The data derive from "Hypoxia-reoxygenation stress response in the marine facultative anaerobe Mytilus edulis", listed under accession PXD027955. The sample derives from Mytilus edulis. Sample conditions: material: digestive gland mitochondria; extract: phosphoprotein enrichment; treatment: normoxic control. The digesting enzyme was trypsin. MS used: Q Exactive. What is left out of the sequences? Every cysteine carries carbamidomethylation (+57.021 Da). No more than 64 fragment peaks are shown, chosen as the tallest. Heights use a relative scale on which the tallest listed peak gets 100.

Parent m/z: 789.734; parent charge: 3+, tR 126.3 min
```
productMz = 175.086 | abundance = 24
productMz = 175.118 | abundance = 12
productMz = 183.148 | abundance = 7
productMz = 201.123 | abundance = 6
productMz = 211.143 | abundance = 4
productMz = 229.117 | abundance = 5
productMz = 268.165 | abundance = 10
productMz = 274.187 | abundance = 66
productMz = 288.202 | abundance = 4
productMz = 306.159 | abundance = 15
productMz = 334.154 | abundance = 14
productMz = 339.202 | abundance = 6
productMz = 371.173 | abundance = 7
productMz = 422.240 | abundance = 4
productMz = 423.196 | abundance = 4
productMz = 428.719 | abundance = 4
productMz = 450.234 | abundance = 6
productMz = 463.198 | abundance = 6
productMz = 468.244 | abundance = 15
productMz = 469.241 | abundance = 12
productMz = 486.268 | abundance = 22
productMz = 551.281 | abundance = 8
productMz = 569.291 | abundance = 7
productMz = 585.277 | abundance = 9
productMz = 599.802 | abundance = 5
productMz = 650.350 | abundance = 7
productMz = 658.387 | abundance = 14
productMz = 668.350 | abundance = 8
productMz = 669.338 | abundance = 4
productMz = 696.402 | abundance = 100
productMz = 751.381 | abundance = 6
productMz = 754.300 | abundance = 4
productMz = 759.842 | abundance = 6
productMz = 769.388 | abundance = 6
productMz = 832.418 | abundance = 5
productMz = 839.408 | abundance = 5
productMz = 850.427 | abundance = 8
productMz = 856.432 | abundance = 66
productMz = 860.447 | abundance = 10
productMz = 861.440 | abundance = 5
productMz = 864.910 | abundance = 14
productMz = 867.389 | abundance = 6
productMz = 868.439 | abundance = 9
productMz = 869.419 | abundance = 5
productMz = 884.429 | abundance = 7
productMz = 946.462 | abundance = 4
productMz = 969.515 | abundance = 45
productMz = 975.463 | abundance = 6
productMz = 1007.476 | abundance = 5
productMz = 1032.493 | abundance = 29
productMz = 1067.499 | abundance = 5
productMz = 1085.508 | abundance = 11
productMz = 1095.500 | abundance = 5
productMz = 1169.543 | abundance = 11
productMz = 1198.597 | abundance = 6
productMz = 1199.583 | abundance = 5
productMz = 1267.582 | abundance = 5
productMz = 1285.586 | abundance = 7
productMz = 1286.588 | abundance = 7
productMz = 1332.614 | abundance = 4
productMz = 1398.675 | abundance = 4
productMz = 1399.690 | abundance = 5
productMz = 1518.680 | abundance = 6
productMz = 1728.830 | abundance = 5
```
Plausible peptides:
1) EAPGLAETVTDSNILCPLPDVR [0.99]
PTMs: only the fixed ones
Monoisotopic mass: 2366.1788 Da
Matched intensity: 58%
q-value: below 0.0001
Protein's organism: Mytilus edulis
Order not fixed by the main ion series: E1-L5, A6-V9, T10-N13, P17-L18, P19-D20
What each peak is:
```
productMz = 175.086 | abundance = 24 | ann = ?
productMz = 175.118 | abundance = 12 | ann = y1
productMz = 183.148 | abundance = 7 | ann = int(PL-CO)
productMz = 201.123 | abundance = 6 | ann = int(TV)
productMz = 211.143 | abundance = 4 | ann = int(PL)
productMz = 229.117 | abundance = 5 | ann = ?
productMz = 268.165 | abundance = 10 | ann = int(PGL)
productMz = 274.187 | abundance = 66 | ann = y2
productMz = 288.202 | abundance = 4 | ann = ?
productMz = 306.159 | abundance = 15 | ann = ?
productMz = 334.154 | abundance = 14 | ann = ?
productMz = 339.202 | abundance = 6 | ann = int(APGL)
productMz = 371.173 | abundance = 7 | ann = int(LCP)
productMz = 422.240 | abundance = 4 | ann = ?
productMz = 423.196 | abundance = 4 | ann = ?
productMz = 428.719 | abundance = 4 | ann = y7 2+
productMz = 450.234 | abundance = 6 | ann = b5-H2O
productMz = 463.198 | abundance = 6 | ann = ?
productMz = 468.244 | abundance = 15 | ann = b5
productMz = 469.241 | abundance = 12 | ann = y4-NH3
productMz = 486.268 | abundance = 22 | ann = y4
productMz = 551.281 | abundance = 8 | ann = ?
productMz = 569.291 | abundance = 7 | ann = int(PGLAET)
productMz = 585.277 | abundance = 9 | ann = ?
productMz = 599.802 | abundance = 5 | ann = ?
productMz = 650.350 | abundance = 7 | ann = ?
productMz = 658.387 | abundance = 14 | ann = ?
productMz = 668.350 | abundance = 8 | ann = ?
productMz = 669.338 | abundance = 4 | ann = ?
productMz = 696.402 | abundance = 100 | ann = y6
productMz = 751.381 | abundance = 6 | ann = ?
productMz = 754.300 | abundance = 4 | ann = ?
productMz = 759.842 | abundance = 6 | ann = ?
productMz = 769.388 | abundance = 6 | ann = ?
productMz = 832.418 | abundance = 5 | ann = ?
productMz = 839.408 | abundance = 5 | ann = y7-NH3
productMz = 850.427 | abundance = 8 | ann = ?
productMz = 856.432 | abundance = 66 | ann = y7
productMz = 860.447 | abundance = 10 | ann = ?
productMz = 861.440 | abundance = 5 | ann = ?
productMz = 864.910 | abundance = 14 | ann = ?
productMz = 867.389 | abundance = 6 | ann = ?
productMz = 868.439 | abundance = 9 | ann = b9
productMz = 869.419 | abundance = 5 | ann = ?
productMz = 884.429 | abundance = 7 | ann = ?
productMz = 946.462 | abundance = 4 | ann = ?
productMz = 969.515 | abundance = 45 | ann = y8
productMz = 975.463 | abundance = 6 | ann = ?
productMz = 1007.476 | abundance = 5 | ann = ?
productMz = 1032.493 | abundance = 29 | ann = ?
productMz = 1067.499 | abundance = 5 | ann = ?
productMz = 1085.508 | abundance = 11 | ann = ?
productMz = 1095.500 | abundance = 5 | ann = ?
productMz = 1169.543 | abundance = 11 | ann = ?
productMz = 1198.597 | abundance = 6 | ann = ?
productMz = 1199.583 | abundance = 5 | ann = ?
productMz = 1267.582 | abundance = 5 | ann = b13-H2O
productMz = 1285.586 | abundance = 7 | ann = b13
productMz = 1286.588 | abundance = 7 | ann = b13 M+1
productMz = 1332.614 | abundance = 4 | ann = ?
productMz = 1398.675 | abundance = 4 | ann = b14
productMz = 1399.690 | abundance = 5 | ann = b14 M+1
productMz = 1518.680 | abundance = 6 | ann = ?
productMz = 1728.830 | abundance = 5 | ann = ?
```